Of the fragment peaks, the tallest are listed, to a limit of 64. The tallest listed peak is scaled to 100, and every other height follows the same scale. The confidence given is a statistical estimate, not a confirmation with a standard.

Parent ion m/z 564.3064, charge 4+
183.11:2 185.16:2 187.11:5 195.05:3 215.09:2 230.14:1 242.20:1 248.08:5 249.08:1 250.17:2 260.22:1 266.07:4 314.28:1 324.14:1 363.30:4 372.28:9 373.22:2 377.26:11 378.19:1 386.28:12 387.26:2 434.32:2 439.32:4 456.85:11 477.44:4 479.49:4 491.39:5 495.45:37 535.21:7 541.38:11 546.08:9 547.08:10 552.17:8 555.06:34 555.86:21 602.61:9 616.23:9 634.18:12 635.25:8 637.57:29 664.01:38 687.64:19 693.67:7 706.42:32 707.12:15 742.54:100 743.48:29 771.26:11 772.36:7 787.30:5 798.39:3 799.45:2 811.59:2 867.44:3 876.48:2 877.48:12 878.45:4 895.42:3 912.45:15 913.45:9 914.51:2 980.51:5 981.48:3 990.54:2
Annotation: 637.57 -> y13++; 742.54 -> y15++ +PI; 495.45 -> y15+++; 602.61 -> y18+++ +PSH; 664.01 -> y20+++ +PS; 687.64 -> y21+++ +A; 706.42 -> y22+++ +G; 195.05 -> b2+ +HG; 266.07 -> b3+ +A; 547.08 -> b6+ +PSP; 634.18 -> b7+ +S; 771.26 -> b8+ +H; 386.28 -> b8++; 491.39 -> b10++ +PI; 248.08 -> b3-H2O+; 616.23 -> b7-H2O+; 772.36 -> b8+ M+1
Peptide call: HGAPSPSHPISAPQAAAAAALR[+10.0083]R[+10.0083] [very high]
Modified residues: a heavy SILAC label on R22 and a heavy SILAC label on R23; Chemical formula: C84[13C]12H156N26[15N]8O28; Error: -1.3 ppm; Matched intensity: 54%; Bonds covered: 8 of 22; Source protein: Nuclear pore complex protein Nup214 (NUP214, P35658); Location: 1077-1099; Precursor neutral mass: 2253.196 Da; Residues the ladder does not order: P4-S5, P9-I10, S11-R23

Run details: The origin of the sample is Homo sapiens. Sample conditions: strain: 293T; material: cell lysate; extract: streptavidin affinity purification. Protease for the digest: trypsin. Mass spectrometer: LTQ Orbitrap Velos. Fragment m/z values are accurate only to about 0.5.